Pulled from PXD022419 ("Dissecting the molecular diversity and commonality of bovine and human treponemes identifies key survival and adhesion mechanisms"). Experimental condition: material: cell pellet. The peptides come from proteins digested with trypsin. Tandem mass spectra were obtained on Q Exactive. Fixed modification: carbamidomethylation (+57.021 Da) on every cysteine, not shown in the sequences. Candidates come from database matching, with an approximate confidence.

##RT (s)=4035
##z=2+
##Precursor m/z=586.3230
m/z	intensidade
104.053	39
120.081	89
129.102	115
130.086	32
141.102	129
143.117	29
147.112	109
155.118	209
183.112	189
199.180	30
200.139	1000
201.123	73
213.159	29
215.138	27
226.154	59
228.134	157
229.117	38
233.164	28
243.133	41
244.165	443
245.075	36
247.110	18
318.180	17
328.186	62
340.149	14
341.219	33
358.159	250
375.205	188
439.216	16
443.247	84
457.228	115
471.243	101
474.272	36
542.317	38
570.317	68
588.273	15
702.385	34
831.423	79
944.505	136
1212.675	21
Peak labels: 104.053: immonium M | 129.102: y1-H2O+ | 130.086: y1-NH3+ | 147.112: y1+ | 200.139: a2+ | 201.123: int(DI-CO) | 213.159: int(IV) | 215.138: int(LE-CO) | 226.154: y2-H2O+ | 228.134: b2+ | 229.117: int(DI) | 243.133: int(LE) | 244.165: y2+ | 245.075: int(ED) | 328.186: int(DIV) | 340.149: int(LED-H2O) | 341.219: b3+ | 358.159: int(LED) | 375.205: y3+ | 457.228: int(EDIV) | 471.243: int(ILED) | 474.272: y4+ | 702.385: y6+ | 831.423: y7+ | 944.505: y8+
Putative peptide: NILEDIVMPK
Match confidence: 0.99
Modified residues: none
Elemental formula: C52H90N12O16S
Precursor mass error: -0.3 ppm
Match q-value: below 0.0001
Protein: Lipoprotein (HMPREF9195_00144, A0AA87TG13)
Residues: 468-477
Neutral mass: 1170.631 Da
Stretches of unproven order: N1-I2, D5-I6